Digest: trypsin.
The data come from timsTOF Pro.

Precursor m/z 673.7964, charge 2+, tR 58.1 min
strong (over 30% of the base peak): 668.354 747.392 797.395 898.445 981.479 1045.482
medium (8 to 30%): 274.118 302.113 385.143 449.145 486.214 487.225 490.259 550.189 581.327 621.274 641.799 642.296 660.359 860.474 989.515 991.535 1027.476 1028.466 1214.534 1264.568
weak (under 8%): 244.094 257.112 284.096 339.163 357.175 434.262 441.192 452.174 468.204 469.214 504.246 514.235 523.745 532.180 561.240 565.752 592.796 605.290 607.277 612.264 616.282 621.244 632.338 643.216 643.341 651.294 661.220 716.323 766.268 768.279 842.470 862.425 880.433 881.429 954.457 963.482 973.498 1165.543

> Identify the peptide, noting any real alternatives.
DWM[+15.9949]TESFSSLK
Chance of being right: 99%

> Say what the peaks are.
434.26  y4+
581.33  y5+
668.35  y6+
797.40  y7+
898.45  y8+
1045.48  y9+
616.28  y10++
302.11  b2+
449.15  b3+
550.19  b4+
766.27  b6+
880.43  y8-H2O+
881.43  y8-NH3+
981.48  y9-CH4SO+
1027.48  y9-H2O+
1028.47  y9-NH3+
514.24  y9-H2O++
1214.53  y10-NH3+
607.28  y10-H2O++
284.10  b2-H2O+
532.18  b4-H2O+
661.22  b5-H2O+
274.12  a2+
641.80  precursor-CH4SO++

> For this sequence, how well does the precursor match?
The error is -5.8 ppm relative to the theoretical m/z of 673.8003.

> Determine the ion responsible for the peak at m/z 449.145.
Peak at m/z 449.145, assigned b3+: the first 3 residues (DWM), charge 1+.

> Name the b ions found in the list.
b2, b3, b4 and b6.

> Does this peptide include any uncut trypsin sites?
No.